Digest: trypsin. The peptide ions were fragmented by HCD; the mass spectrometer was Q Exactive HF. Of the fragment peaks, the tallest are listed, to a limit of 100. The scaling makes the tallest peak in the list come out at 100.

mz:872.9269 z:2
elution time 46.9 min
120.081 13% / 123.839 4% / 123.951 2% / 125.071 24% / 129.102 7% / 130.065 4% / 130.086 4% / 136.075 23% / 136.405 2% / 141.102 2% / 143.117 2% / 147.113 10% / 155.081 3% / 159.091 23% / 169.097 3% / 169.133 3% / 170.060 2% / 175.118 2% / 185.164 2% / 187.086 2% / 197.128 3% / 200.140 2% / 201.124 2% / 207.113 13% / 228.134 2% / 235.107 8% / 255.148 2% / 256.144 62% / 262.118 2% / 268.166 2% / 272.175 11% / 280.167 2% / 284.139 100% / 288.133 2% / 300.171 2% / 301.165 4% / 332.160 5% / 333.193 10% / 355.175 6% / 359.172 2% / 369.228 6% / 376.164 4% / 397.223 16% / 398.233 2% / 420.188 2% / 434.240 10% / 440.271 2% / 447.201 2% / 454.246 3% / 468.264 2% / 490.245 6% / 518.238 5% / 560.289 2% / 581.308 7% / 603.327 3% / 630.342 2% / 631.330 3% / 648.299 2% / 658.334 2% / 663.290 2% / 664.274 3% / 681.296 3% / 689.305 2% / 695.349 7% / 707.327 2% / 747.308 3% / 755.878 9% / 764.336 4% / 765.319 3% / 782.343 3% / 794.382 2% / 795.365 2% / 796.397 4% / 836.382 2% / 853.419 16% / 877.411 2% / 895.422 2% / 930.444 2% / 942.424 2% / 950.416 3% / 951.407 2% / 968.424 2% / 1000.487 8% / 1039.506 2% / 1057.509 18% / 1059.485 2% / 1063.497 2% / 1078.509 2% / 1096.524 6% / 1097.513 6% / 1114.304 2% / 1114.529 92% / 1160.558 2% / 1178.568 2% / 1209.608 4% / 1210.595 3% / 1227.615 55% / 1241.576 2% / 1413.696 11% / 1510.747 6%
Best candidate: YAPWIGGFGTNFTWK [very strong, 99%]
Modified residues: none
Formula: C87H113N19O20
Calculated mass: 1743.8409 Da
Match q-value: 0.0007
Explained peaks:
  120.081 immonium F
  129.102 y_1-H2O
  130.086 y_1-NH3
  136.075 immonium Y
  141.102 internal AP-CO
  147.113 y_1
  159.091 immonium W
  169.097 internal AP
  207.113 a_2
  228.134 internal IGG
  235.107 b_2
  256.144 internal PW-CO
  262.118 internal NF
  272.175 internal WI-CO
  284.139 internal PW
  288.133 internal TW
  300.171 internal WI
  332.160 b_3
  333.193 y_2
  355.175 internal APW
  397.223 internal PWI
  420.188 internal FGTN
  434.240 y_3
  454.246 internal PWIG
  468.264 internal APWI
  490.245 a_4
  518.238 b_4
  581.308 y_4
  658.334 internal PWIGGF
  695.349 y_5
  755.878 y_13++
  796.397 y_6
  853.419 y_7
  1000.487 y_8
  1039.506 y_9-H2O
  1057.509 y_9
  1096.524 y_10-H2O
  1097.513 y_10-NH3
  1114.529 y_10
  1209.608 y_11-H2O
  1210.595 y_11-NH3
  1227.615 y_11
  1413.696 y_12
  1510.747 y_13